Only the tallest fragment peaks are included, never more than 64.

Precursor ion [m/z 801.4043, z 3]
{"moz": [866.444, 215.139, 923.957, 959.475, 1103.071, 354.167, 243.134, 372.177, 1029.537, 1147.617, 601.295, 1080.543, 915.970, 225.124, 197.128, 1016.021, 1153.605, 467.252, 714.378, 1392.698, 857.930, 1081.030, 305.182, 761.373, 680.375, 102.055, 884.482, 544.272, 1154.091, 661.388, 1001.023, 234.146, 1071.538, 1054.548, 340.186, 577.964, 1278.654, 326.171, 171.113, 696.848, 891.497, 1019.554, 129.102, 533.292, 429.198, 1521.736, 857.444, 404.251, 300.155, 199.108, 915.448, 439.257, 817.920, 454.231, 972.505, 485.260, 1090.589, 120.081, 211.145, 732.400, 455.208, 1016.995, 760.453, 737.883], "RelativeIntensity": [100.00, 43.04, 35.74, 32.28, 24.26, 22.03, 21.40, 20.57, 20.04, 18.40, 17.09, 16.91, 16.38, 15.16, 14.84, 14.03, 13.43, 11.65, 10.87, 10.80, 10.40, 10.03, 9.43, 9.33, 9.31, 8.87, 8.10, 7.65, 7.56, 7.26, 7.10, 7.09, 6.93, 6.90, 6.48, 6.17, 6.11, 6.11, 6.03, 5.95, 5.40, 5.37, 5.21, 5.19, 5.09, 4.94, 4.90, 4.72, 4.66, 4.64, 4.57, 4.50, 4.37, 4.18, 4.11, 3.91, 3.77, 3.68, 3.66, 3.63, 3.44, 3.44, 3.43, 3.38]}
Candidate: EIELADPLENMGAQMVKEVASK, probability 0.99
Mods: none
Chemical formula: C102H172N26O36S2
Monoisotopic mass: 2401.1869 Da
Error: +1.7 ppm
Explained intensity: 71%
Backbone bonds with an ion: 19 of 21
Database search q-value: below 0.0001
Taxon: Cellulophaga lytica
Precursor neutral mass: 2401.191 Da
Order not shown by the fragments: E1-I2, S21-K22
Assignments: y2 +SK = 234.15; y3 +A = 305.18; y4 +V = 404.25; y5 +E = 533.29; y6 +K = 661.39; y7 +V = 760.45; y8 +M = 891.50; y9 +Q = 1019.55; y10 +A = 1090.59; y11 +G = 1147.62; y12 +M = 1278.65; y13 +N = 1392.70; y13++ = 696.85; y14 +E = 1521.74; y14++ = 761.37; y15++ +L = 817.92; y16++ +P = 866.44; y17++ +D = 923.96; y18++ +A = 959.48; y19++ +L = 1016.02; y20++ +E = 1080.54; b2 +EI = 243.13; b3 +E = 372.18; b4 +L = 485.26; y1-H2O = 129.10; y16-H2O++ = 857.44; y16-NH3++ = 857.93; y17-NH3++ = 915.45; y20-H2O++ = 1071.54; b2-H2O = 225.12; b3-H2O = 354.17; b4-H2O = 467.25; a1 = 102.06; a2 = 215.14; internal VA = 171.11; internal PL = 211.15; internal LAD = 300.16; internal DPL = 326.17; internal PLE = 340.19; internal ELAD = 429.20; internal PLEN = 454.23

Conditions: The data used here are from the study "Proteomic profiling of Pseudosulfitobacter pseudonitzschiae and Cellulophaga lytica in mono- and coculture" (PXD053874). The study covers Cellulophaga lytica and Pseudosulfitobacter pseudonitzschiae. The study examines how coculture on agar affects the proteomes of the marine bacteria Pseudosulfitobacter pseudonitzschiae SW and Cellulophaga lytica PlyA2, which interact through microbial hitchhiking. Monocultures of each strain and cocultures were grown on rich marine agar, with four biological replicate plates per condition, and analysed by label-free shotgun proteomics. Sample conditions: material: cells from agar colonies; medium: RMAR agar (1.2% agar). Proteins were cut into peptides with trypsin. For these measurements the instrument was Orbitrap Exploris 480 and fragmentation was done by HCD.